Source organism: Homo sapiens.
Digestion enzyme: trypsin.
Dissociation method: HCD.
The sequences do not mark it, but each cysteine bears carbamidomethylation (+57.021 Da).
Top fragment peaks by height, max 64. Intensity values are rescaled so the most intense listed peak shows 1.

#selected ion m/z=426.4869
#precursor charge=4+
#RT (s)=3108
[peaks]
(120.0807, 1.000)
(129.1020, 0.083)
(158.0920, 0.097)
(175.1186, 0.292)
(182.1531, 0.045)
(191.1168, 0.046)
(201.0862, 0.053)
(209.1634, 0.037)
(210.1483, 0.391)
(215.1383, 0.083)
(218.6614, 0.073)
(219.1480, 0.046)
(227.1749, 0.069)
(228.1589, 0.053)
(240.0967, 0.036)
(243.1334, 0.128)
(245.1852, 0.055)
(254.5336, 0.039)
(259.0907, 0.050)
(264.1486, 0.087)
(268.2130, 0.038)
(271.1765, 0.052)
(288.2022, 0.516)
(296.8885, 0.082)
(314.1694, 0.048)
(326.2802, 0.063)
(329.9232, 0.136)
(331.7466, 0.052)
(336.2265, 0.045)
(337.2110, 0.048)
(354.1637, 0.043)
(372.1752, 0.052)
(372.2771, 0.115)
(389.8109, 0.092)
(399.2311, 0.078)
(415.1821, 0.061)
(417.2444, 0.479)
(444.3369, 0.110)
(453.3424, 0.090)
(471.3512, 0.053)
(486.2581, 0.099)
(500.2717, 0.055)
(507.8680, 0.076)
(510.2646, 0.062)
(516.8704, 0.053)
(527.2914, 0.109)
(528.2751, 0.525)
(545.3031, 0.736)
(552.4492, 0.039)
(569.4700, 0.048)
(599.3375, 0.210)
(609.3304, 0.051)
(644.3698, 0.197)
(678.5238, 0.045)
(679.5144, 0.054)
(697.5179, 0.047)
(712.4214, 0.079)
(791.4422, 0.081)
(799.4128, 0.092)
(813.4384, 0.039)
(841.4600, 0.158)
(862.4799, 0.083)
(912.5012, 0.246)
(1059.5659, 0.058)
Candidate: VKEEIIEAFVQELR, 99%
Formula: C77H127N19O24
Calculated monoisotopic mass: 1701.9301 Da
Explained intensity: 70%
Protein match: Vasodilator-stimulated phosphoprotein (VASP, P50552)
Residues: 362-375
Protein's organism: Homo sapiens
Precursor neutral mass: 1701.918 Da
Order not fixed by the main ion series: V1-E4
Marked peaks: imm F at 120.0807; y_4 at 545.3031; y_4-NH3 at 528.2751; y_2 at 288.2022; y_3 at 417.2444; y_1 at 175.1186; b_8 at 912.5012; b_5 at 599.3375; y_5 at 644.3698; b_7 at 841.4600; int(EI) at 243.1334; y_4-H2O at 527.2914; b_4 at 486.2581; y_1-NH3 at 158.0920; y_4-H2O 2+ at 264.1486; y_7 at 862.4799; int(EI-CO) at 215.1383; y_6 at 791.4422; b_6 at 712.4214; y_3-H2O at 399.2311; int(II) at 227.1749; b_9 at 1059.5659; int(KEEI) at 500.2717; int(EA) at 201.0862; int(EEI) at 372.1752; y_2-NH3 at 271.1765; int(EE) at 259.0907; int(IEA) at 314.1694; int(EEI-H2O) at 354.1637